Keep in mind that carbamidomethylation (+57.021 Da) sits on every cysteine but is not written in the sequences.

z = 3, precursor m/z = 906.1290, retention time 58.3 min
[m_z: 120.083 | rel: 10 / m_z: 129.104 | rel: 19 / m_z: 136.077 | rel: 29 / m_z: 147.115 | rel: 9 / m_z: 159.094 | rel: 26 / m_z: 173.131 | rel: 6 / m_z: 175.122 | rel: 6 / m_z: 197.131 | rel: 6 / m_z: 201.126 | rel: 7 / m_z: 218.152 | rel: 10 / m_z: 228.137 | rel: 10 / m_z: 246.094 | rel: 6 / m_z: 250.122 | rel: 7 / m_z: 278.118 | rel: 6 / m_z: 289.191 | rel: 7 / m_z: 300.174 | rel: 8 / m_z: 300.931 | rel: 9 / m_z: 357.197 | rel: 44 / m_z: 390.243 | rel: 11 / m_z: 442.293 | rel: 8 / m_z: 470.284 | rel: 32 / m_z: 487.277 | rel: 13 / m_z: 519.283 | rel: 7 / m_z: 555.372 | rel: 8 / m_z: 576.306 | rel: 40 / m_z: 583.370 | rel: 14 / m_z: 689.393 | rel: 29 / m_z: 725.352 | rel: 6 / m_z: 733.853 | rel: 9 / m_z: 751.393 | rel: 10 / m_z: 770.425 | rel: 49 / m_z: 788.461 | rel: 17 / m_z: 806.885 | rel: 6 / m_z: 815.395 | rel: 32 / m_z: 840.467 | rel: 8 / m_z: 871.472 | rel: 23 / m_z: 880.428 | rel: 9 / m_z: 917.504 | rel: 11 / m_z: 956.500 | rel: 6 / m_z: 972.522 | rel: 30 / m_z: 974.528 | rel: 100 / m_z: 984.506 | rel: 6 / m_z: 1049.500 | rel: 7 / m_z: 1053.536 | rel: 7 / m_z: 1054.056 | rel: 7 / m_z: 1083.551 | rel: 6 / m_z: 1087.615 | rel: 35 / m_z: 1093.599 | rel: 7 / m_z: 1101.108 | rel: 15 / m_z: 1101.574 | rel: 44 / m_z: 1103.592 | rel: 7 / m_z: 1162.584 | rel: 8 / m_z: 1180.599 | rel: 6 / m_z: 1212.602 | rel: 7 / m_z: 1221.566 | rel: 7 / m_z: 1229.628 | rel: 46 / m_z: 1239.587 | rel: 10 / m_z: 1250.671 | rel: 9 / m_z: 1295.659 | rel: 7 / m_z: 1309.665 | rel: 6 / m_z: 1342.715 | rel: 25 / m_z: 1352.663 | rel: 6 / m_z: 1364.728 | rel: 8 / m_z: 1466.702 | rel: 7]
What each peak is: 129.104 [y1-H2O], 136.077 [immonium Y], 147.115 [y1], 201.126 [y2-NH3], 218.152 [y2], 228.137 [int(NI)], 246.094 [int(MN)], 250.122 [int(NY-CO)], 278.118 [int(NY)], 289.191 [y3], 390.243 [y4], 487.277 [b4], 519.283 [y5], 576.306 [y6], 689.393 [y7], 725.352 [b13-NH3++], 733.853 [b13++], 751.393 [b6], 788.461 [y8], 806.885 [b14-NH3++], 815.395 [b14++], 880.428 [b7], 917.504 [y9], 974.528 [y10], 1087.615 [y11], 1221.566 [b11-H2O], 1239.587 [b11], 1250.671 [y12], 1352.663 [b12], 1364.728 [y13], 1466.702 [b13]
Sequences that fit:
1. KMNITYETNGSLNYIGEVIGETAAK | strong, 90%
Mods: none
Molecular formula: C118H190N30O41S
Calculated monoisotopic mass: 2715.3425 Da
Mass error: +8.3 ppm
Share of listed intensity explained: 50%
Bonds covered: 17 of 24
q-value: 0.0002
Observed mass: 2715.365 Da
Order taken from the database: K1-I4, T5-Y6, T8-S11
Likely also present: GIWLLQETTPEQLQR, charge 2, m/z 906.50; its peaks: 175.122 [y1], 357.197 [b3], 470.284 [b4], 583.370 [b5], 770.425 [y6], 840.467 [b7], 871.472 [y7], 972.522 [y8], 1101.574 [y9], 1229.628 [y10], 1342.715 [y11]

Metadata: Sample details: material: bacterial cells; medium: meat simulation medium; time: exponential growth phase. The peptides result from digestion with trypsin. Instrument used: Q Exactive HF-X. Fragmentation used: HCD.